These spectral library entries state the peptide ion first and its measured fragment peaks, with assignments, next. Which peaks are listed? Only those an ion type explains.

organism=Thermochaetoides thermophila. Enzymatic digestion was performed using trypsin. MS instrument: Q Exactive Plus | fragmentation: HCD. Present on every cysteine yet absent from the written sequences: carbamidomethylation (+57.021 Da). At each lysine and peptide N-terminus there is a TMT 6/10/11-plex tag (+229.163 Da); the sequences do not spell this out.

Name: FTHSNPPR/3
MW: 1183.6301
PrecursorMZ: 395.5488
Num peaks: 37
110.071 100 Imm-H
112.087 3 Imm-R-NH3
120.080 3 Imm-F
158.092 4 y1-NH3
175.119 33 y1
185.116 8 y3(2+)
195.113 2 internal PP
202.082 6 internal SN
230.170 18 whole tag
239.113 2 internal TH
255.145 13 y2-NH3
272.171 21 y2
299.170 2 b3-H2O(2+)
308.175 20 b3(2+)
342.686 13 b4-H2O(2+)
345.176 4 y6-H2O(2+)
349.243 13 a1
351.214 8 y3-H2O
351.691 10 b4(2+)
352.197 32 y3-NH3
354.181 3 y6(2+)
369.223 71 y3
377.237 44 b1
389.546 11 prec-H2O(3+)
399.707 9 b5-H2O(2+)
400.202 6 b5-NH3(2+)
408.712 6 b5(2+)
450.290 20 a2
460.275 21 b2-H2O
466.239 10 y4-NH3
478.285 88 b2
483.266 26 y4
552.288 5 y5-H2O
570.298 60 y5
587.349 6 a3
615.344 8 b3
707.357 4 y6
Assignment confidence: 99%

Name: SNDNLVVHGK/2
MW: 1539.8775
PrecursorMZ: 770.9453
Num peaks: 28
110.071 15 Imm-H
230.170 65 whole tag
317.201 14 b1
376.274 25 y1
431.243 5 b2
433.296 81 y2
546.270 61 b3
570.354 100 y3
660.311 20 b4
669.424 58 y4
745.404 24 a5
761.941 27 prec-H2O(2+)
762.436 56 prec-NH3(2+)
768.493 28 y5
773.397 56 b5
844.473 12 a6
855.439 5 b6-NH3
872.465 84 b6
881.577 6 y6
882.575 6 y6 isotope
971.534 65 b7
995.613 34 y7
1080.590 7 a8
1108.594 27 b8
1110.632 8 y8
1165.612 8 b9
1224.680 7 y9
1225.678 8 y9 isotope
Assignment confidence: 99%